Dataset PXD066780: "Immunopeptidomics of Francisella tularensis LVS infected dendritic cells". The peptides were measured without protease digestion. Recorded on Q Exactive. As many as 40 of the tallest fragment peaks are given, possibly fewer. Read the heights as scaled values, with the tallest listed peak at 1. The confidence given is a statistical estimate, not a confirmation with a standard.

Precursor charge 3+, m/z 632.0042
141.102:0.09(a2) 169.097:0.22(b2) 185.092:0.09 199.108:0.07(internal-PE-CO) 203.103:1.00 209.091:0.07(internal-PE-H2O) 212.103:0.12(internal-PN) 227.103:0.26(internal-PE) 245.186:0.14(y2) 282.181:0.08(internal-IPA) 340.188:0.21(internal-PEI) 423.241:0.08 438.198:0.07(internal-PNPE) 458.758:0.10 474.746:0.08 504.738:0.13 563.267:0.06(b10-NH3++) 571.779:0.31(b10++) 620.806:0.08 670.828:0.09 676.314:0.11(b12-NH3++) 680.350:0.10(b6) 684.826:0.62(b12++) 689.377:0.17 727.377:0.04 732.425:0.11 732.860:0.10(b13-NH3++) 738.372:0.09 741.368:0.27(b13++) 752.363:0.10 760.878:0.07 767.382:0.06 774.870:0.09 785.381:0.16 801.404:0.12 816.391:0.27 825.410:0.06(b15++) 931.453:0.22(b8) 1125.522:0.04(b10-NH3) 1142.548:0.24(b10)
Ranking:
1. APNLHFHNPNPEIPALL (probable)
Mods: none | Mass error: +0.6 ppm | Share of listed intensity explained: 54% | Bond coverage: 7 of 16 | Organism: Mus musculus